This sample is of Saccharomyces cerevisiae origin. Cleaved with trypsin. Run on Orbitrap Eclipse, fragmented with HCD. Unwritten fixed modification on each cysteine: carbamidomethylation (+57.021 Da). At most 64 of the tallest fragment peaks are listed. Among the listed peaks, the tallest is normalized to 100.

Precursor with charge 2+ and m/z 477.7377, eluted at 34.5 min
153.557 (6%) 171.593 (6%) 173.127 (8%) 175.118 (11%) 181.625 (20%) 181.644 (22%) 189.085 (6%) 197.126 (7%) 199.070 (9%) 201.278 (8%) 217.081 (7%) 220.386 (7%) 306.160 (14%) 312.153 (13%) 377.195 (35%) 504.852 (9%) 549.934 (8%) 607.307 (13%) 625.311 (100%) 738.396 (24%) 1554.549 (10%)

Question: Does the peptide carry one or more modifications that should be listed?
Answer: No, there is none to report.

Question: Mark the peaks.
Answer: y5 at 625.311; y3 at 377.195; y6 at 738.396; y2 at 306.160; b3-18 at 312.153; y5-18 at 607.307; y1 at 175.118; b2-18 at 199.070; b2 at 217.081; a2 at 189.085

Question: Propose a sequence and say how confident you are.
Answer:
* ESLFTAMR (0.99)

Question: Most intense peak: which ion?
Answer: The peak at m/z 625.311 is the ion y5, which here means the last 5 residues (FTAMR), charge 1+.

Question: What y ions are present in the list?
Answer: y1, y2, y3, y5 and y6.

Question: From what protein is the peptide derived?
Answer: Cytochrome B pre-mRNA-processing protein 6 (CBP6, P07253), residues 149 to 156.